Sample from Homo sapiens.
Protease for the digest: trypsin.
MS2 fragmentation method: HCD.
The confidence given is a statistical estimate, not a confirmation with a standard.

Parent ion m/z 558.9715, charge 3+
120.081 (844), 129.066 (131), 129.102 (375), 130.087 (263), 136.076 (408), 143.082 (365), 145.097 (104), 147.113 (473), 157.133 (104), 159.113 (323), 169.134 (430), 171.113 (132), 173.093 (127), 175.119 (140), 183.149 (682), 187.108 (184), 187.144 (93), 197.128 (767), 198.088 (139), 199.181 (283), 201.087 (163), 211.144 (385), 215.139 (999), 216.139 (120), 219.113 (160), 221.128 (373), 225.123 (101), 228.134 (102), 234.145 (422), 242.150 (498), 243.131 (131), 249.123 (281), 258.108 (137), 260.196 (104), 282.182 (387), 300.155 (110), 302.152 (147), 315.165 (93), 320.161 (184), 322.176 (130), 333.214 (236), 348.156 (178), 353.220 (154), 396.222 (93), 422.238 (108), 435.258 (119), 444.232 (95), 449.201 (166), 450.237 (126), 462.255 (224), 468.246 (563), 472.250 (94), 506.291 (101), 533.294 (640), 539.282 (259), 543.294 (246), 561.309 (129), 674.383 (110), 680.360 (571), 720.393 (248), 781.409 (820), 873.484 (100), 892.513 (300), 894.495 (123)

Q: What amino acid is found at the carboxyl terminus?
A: That is lysine (K).

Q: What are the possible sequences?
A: ELPLAADALTFAEVSK
Confidence: almost certain, 99%
Alternative assignments: none

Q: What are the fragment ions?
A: F immonium (120.08); y1-H2O (129.10); y1-NH3 (130.09); y1 (147.11); a2 (215.14); b2-H2O (225.12); y2 (234.15); b2 (243.13); internal AAD (258.11); internal PLA (282.18); internal DAL (300.16); internal TFA-H2O (302.15); internal TFA (320.16); b3-H2O (322.18); y3 (333.21); internal FAE (348.16); internal PLAA (353.22); b4-H2O (435.26); internal TFAE (449.20); y4 (462.26); internal PLAAD (468.25); b5-H2O (506.29); y5 (533.29); internal PLAADA (539.28); y6 (680.36); b8 (781.41); b9 (894.50)

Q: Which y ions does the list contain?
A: y1, y2, y3, y4, y5 and y6.